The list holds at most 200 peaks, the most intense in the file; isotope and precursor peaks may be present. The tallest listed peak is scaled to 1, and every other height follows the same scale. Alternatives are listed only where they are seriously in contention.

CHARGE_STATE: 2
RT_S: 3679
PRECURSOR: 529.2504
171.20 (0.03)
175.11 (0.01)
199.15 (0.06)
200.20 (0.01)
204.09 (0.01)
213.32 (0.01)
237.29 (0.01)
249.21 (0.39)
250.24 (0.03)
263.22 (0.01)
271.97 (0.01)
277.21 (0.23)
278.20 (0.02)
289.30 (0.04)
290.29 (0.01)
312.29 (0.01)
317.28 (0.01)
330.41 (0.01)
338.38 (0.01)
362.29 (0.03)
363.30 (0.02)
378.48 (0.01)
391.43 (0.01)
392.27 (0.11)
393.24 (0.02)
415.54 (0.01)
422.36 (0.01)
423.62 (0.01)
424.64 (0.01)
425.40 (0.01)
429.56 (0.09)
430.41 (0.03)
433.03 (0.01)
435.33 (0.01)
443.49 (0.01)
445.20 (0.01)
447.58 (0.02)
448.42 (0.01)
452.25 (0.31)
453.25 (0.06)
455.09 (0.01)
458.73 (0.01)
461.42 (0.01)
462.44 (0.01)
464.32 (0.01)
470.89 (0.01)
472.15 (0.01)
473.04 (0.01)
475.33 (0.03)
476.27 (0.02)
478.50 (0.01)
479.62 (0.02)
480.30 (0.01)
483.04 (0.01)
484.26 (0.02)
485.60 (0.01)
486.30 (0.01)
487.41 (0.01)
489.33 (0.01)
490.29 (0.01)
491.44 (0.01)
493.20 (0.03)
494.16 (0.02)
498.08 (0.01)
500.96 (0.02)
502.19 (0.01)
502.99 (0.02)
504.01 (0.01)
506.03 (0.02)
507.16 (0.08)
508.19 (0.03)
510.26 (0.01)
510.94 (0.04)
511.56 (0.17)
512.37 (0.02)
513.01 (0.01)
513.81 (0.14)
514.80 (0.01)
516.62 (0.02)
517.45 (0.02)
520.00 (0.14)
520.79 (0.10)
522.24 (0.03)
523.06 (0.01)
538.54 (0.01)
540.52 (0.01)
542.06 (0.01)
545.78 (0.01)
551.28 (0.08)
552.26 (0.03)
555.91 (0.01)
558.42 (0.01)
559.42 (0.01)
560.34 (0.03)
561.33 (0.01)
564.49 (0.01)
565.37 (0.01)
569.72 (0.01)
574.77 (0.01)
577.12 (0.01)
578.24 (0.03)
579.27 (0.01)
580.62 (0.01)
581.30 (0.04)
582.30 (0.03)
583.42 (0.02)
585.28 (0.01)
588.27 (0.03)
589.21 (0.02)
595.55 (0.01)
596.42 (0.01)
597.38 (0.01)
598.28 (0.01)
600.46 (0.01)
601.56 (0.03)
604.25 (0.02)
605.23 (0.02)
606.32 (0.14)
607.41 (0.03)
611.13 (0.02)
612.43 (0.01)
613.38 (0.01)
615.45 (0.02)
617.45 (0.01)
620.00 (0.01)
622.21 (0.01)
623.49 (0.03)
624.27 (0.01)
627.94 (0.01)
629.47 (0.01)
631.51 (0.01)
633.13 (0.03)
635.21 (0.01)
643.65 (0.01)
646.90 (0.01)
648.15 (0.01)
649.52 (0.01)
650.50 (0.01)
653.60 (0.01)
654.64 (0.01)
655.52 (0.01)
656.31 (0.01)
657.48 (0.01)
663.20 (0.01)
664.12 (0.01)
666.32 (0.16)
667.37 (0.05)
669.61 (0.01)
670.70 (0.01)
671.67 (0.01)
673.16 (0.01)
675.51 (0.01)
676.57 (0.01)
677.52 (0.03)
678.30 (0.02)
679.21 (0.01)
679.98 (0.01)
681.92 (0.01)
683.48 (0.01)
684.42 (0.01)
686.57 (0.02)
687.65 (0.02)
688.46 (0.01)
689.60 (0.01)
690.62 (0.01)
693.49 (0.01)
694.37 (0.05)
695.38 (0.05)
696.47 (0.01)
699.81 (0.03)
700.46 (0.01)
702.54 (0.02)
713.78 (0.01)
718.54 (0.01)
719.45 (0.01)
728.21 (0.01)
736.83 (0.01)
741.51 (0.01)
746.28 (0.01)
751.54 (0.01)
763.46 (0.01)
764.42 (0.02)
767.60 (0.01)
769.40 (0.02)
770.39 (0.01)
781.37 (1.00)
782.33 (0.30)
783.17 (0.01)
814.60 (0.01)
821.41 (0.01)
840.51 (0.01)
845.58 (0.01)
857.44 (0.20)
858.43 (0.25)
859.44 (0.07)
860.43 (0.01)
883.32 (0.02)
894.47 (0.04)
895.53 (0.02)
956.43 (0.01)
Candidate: YLDDVYNR (confidence 0.99)
Calculated mass: 1056.4876 Da | Mass error: -1.3 ppm | Matched intensity: 49% | Cleavages seen: 6 of 7 | From protein: DZIP3-like HEPN domain-containing protein (A0A8W8JTI0)
Peak assignments:
a2: 249.21
b2: 277.21
y2: 289.30
b3: 392.27
b3 13C: 393.24
y3: 452.25
y3 13C: 453.25
b4: 507.16
b4 13C: 508.19
y4: 551.28
y4 13C: 552.26
b5-H2O: 588.27
b5: 606.32
b5 13C: 607.41
y5: 666.32
y5 13C: 667.37
b6: 769.40
b6 13C: 770.39
y6: 781.37
y6 13C: 782.33
y7: 894.47
y7 13C: 895.53

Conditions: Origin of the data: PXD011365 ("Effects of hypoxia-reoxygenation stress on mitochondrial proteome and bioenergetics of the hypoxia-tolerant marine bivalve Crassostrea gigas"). Organism: Magallana gigas. Digestion of the proteins employed trypsin. The fragmentation method was CID. Expect fragment mass errors of up to 0.5 m/z.